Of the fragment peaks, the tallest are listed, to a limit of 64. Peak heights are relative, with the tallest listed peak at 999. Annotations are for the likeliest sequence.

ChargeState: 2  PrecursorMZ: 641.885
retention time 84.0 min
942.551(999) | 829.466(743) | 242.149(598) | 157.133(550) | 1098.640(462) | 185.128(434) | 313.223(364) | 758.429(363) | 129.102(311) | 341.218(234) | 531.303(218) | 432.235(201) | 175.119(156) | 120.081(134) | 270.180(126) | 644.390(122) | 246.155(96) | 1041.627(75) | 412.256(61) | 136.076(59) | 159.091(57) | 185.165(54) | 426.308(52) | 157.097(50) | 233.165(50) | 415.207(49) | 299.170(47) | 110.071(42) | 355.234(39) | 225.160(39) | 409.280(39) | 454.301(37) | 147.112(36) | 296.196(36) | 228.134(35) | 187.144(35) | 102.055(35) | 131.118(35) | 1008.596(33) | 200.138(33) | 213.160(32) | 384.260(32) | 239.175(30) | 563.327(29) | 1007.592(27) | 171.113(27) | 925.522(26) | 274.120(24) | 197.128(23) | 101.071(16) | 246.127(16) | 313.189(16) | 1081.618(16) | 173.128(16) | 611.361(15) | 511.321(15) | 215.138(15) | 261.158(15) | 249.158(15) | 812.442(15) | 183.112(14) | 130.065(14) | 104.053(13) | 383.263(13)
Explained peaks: 175.119: y1 +R, 246.155: y2 +A, 432.235: y3 +W, 531.303: y4 +V, 644.390: y5 +L, 758.429: y6 +N, 829.466: y7 +A, 942.551: y8 +L, 1041.627: y9 +V, 1098.640: y10 +G, 185.128: b2 +AL, 242.149: b3 +G, 341.218: b4 +V, 454.301: b5 +L, 415.207: y3-NH3, 812.442: y7-NH3, 925.522: y8-NH3, 1081.618: y10-NH3, 157.133: a2, 313.223: a4, 426.308: a5, 129.102: internal GV-CO, 157.097: internal GV, 171.113: internal LG, 185.165: internal VL-CO, 200.138: internal NL-CO, 213.160: internal VL, 228.134: internal NL, 270.180: internal LGV, 299.170: internal LAN, 383.263: internal LGVL, 412.256: internal LANL, 159.091: immonium W
Interpretation: ALGVLANLVWAR
Confidence: 0.99
Other contenders: none
Mods: none
Monoisotopic mass: 1281.7557 Da
Measured neutral mass: 1281.755 Da

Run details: Sample organism: Nasonia vitripennis. The peptides result from digestion with trypsin. The mass spectrometer used for acquisition was Q Exactive HF.